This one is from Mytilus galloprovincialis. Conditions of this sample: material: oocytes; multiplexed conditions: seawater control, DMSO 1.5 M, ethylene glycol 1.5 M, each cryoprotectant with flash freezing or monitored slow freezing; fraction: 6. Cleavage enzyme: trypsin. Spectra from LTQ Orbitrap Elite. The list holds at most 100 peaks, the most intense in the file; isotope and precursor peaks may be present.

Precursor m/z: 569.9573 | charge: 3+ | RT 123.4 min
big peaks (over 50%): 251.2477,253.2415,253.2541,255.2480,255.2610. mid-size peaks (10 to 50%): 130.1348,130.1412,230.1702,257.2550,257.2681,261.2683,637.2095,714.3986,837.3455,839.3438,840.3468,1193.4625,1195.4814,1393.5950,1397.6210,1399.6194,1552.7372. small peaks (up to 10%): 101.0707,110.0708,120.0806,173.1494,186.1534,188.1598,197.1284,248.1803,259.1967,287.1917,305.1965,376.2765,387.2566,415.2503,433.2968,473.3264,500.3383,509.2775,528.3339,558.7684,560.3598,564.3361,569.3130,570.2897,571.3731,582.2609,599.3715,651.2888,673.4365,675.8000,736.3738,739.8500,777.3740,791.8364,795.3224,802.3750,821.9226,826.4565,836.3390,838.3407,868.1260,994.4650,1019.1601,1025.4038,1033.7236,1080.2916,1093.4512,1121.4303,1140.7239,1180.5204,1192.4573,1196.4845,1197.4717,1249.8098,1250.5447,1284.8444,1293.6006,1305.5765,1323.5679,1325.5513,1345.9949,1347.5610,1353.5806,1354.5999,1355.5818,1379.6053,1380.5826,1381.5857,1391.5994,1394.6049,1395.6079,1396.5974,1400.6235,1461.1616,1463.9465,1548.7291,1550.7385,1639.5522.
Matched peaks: 101.0707 = Imm-Q, 120.0806 = Imm-F, 130.1348 = tag reporter, 130.1412 = tag reporter, 230.1702 = cleaved tag, 259.1967 = a1, 287.1917 = b1, 376.2765 = y1, 387.2566 = a2, 415.2503 = b2, 433.2968 = y2, 500.3383 = a3, 528.3339 = b3, 564.3361 = y3, 571.3731 = a4, 582.2609 = y8-NH3²⁺, 599.3715 = b4, 736.3738 = b5, 1180.5204 = y8, 1293.6006 = y9
Putative IDs:
1. (tmt)-GQLADFTC(cam)MGK(tmt), carrying a sodium ion in place of a proton (+21.982 Da) at an undetermined site [40%]
Neutral mass: 1706.850 Da